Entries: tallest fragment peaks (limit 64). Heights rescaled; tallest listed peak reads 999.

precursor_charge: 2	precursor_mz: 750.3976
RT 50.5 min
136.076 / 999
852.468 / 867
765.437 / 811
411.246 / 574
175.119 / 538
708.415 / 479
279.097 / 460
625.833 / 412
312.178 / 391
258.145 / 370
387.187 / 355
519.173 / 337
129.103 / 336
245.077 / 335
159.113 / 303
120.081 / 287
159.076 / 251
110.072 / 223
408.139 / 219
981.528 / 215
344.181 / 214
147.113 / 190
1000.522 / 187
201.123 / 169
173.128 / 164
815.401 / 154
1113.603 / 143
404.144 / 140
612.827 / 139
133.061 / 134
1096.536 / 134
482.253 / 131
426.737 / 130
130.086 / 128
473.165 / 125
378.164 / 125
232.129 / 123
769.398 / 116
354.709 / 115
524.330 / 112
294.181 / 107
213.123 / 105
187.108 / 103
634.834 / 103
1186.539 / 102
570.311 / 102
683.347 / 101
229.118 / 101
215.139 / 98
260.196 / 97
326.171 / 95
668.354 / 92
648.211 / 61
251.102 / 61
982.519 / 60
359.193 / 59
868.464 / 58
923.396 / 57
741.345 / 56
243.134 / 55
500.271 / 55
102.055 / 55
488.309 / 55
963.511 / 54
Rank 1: TGVELGKPTHFTVN, probability 99%
PTMs: none
Mass error: +1.8 ppm
Share of listed intensity explained: 24%
Cleavages seen: 7 of 13
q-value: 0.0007
Source protein: Filamin-A (FLNA, P21333)
Explained peaks:
102.06: imm(E)
110.07: imm(H)
120.08: imm(F)
133.06: y1
159.08: b2
232.13: y2
258.15: b3
359.19: a4
387.19: b4
500.27: b5
612.83: y11-18^2
625.83: b12-18^2
634.83: b12^2
668.35: b7-17
683.35: internal PTHFTV
815.40: y7
982.52: y9-18
1000.52: y9
1113.60: y10

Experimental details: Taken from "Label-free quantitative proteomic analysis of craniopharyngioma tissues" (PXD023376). This one is from Homo sapiens. The sample: material: tumor tissue; clinical group: adamantinomatous craniopharyngioma. enzyme=trypsin. Acquisition details: instrument Q Exactive Plus, fragmentation HCD.